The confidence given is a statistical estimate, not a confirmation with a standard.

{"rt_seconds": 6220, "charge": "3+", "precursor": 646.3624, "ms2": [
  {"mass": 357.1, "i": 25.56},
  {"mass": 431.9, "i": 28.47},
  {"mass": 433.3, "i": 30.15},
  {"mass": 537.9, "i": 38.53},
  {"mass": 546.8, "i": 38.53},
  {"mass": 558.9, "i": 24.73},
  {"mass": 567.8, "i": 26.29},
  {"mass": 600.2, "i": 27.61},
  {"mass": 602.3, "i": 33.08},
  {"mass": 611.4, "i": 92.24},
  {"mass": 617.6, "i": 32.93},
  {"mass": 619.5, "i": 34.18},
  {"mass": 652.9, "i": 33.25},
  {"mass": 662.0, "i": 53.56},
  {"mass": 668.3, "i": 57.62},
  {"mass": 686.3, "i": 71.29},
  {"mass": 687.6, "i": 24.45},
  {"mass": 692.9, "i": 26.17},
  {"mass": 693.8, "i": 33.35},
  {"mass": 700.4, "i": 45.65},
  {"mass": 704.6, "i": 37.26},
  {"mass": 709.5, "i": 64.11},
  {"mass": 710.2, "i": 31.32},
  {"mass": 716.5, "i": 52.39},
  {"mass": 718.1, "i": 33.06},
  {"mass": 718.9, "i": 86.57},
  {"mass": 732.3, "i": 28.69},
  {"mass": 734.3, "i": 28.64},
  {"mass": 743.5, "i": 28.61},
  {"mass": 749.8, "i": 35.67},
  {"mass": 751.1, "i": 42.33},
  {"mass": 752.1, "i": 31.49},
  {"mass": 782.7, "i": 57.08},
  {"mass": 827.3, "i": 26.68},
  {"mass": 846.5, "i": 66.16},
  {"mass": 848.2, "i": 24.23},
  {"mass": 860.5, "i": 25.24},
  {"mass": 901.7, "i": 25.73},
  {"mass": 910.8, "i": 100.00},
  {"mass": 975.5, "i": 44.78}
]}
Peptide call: EISSRLPPIVETLQQQV, 0.99
Modifications: none; Chemical formula: C85H145N23O28; Precursor mass error: +1.3 ppm; Matched intensity: 45%; Bonds covered: 9 of 16; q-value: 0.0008; Observed mass: 1936.065 Da
What each peak is: 716.5 = y6; 848.2 = y15 2+; 686.3 = b6; 546.8 = b10 2+; 611.4 = b11 2+; 662.0 = b12 2+; 718.9 = b13 2+; 782.7 = b14 2+; 846.5 = b15 2+; 910.8 = b16 2+; 357.1 = y3-NH3; 827.3 = y7-H2O; 431.9 = b8-H2O 2+; 901.7 = b16-H2O 2+

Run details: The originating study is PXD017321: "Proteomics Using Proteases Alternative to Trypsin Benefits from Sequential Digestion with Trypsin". The sample was sourced from Schizosaccharomyces pombe OY26. Recorded for this sample: strain: oy26; material: whole cell lysate; extract: in-gel digest with AspN. The protein sample was treated with Asp-N for digestion. The instrument in this experiment was LTQ Orbitrap Elite; ions were fragmented by CID. Expect fragment mass errors of up to 0.5 m/z.